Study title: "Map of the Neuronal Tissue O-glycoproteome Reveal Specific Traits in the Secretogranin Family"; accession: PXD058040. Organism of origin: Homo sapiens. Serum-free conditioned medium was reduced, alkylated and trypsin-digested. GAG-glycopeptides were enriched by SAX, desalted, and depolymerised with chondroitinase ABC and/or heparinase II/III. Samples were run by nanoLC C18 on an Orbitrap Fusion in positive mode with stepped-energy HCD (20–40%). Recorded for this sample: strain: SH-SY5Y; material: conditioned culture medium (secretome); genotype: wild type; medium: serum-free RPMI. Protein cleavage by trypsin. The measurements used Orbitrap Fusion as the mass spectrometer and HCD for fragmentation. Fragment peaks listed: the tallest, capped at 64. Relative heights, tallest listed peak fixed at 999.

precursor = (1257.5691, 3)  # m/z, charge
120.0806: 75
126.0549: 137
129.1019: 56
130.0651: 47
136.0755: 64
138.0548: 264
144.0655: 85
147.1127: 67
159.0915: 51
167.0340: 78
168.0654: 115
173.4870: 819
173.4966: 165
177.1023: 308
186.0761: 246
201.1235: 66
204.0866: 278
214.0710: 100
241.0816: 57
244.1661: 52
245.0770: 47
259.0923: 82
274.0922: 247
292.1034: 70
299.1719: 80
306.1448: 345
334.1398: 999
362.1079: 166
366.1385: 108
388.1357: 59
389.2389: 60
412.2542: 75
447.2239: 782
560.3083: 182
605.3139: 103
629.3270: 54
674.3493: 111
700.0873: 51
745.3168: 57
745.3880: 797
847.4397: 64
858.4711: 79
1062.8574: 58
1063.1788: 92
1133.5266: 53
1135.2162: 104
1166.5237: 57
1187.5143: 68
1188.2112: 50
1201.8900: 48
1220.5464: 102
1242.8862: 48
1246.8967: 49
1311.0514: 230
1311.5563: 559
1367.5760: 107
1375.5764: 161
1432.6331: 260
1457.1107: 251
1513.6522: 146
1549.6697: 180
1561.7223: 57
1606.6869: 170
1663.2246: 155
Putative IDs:
1. [Carbamidomethyl]-FEIINAIYEPTEEEC[Carbamidomethyl]EWKPDEEDEISEELK: 0.40
Precursor neutral mass: 3769.685 Da
Identified fragments:
120.0806: 75 = imm. F
126.0549: 137 = n/a
129.1019: 56 = y1-H2O
130.0651: 47 = n/a
136.0755: 64 = imm. Y
138.0548: 264 = n/a
144.0655: 85 = n/a
147.1127: 67 = y1
159.0915: 51 = imm. W
167.0340: 78 = n/a
168.0654: 115 = n/a
173.4870: 819 = n/a
173.4966: 165 = n/a
177.1023: 308 = a1
186.0761: 246 = n/a
201.1235: 66 = internal-IS
204.0866: 278 = n/a
214.0710: 100 = n/a
241.0816: 57 = internal-EE-H2O
244.1661: 52 = n/a
245.0770: 47 = internal-DE
259.0923: 82 = internal-EE
274.0922: 247 = n/a
292.1034: 70 = n/a
299.1719: 80 = internal-INA
306.1448: 345 = a2
334.1398: 999 = b2
362.1079: 166 = n/a
366.1385: 108 = n/a
388.1357: 59 = internal-EEE
389.2389: 60 = y3
412.2542: 75 = internal-IINA
447.2239: 782 = b3
560.3083: 182 = b4
605.3139: 103 = y5
629.3270: 54 = n/a
674.3493: 111 = b5
700.0873: 51 = n/a
745.3168: 57 = n/a
745.3880: 797 = b6
847.4397: 64 = y7
858.4711: 79 = b7
1062.8574: 58 = n/a
1063.1788: 92 = n/a
1133.5266: 53 = n/a
1135.2162: 104 = n/a
1166.5237: 57 = n/a
1187.5143: 68 = n/a
1188.2112: 50 = n/a
1201.8900: 48 = n/a
1220.5464: 102 = y10
1242.8862: 48 = n/a
1246.8967: 49 = n/a
1311.0514: 230 = y21++
1311.5563: 559 = y21++ isotope
1367.5760: 107 = n/a
1375.5764: 161 = y22++
1432.6331: 260 = y12
1457.1107: 251 = y23++
1513.6522: 146 = y24++
1549.6697: 180 = n/a
1561.7223: 57 = n/a
1606.6869: 170 = n/a
1663.2246: 155 = n/a